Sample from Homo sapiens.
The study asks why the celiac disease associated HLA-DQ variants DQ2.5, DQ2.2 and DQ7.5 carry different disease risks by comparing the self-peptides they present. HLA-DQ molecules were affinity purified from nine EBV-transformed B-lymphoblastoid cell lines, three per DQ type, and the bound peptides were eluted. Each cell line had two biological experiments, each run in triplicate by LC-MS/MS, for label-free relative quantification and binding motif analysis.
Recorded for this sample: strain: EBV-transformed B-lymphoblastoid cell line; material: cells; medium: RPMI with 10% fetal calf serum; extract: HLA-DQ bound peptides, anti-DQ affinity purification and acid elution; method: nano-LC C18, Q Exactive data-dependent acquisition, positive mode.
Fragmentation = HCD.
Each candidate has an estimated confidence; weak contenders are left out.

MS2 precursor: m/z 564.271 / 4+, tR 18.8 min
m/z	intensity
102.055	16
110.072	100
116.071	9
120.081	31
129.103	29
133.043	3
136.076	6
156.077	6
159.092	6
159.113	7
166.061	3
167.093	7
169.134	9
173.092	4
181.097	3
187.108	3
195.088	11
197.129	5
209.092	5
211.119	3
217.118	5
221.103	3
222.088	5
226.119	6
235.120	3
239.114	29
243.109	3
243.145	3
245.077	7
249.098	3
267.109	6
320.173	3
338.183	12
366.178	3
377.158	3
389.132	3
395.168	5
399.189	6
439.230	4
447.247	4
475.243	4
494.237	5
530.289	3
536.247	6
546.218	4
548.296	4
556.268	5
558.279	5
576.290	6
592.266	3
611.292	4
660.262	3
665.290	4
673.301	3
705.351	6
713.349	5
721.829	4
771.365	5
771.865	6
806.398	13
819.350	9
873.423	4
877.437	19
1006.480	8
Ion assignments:
592.266  y4
705.351  y5
806.398  y6
877.437  y7
1006.480  y8
673.301  y11++
771.365  y13++
239.114  b2
338.183  b3
439.230  b4
576.290  b5
713.349  b6
556.268  b10++
221.103  b2-H2O
320.173  b3-H2O
558.279  b5-H2O
211.119  a2
548.296  a5
159.113  int VS-CO
169.134  int PV-CO
173.092  int AT
187.108  int VS
197.129  int PV
235.120  int HP
249.098  int HE-H2O
267.109  int HE
399.189  int PVSD
475.243  int HVTH
536.247  int PVSDH
665.290  int PVSDHE
102.055  Imm-E
110.072  Imm-H
133.043  Imm-C(cam)
159.092  Imm-W
771.865  y13++ iso1
Putative IDs:
  THVTHHPVSDHEATLRC(+57.02)WA [secure]
Modifications: carbamidomethylation on C17
Explained intensity: 63%
Measured neutral mass: 2253.055 Da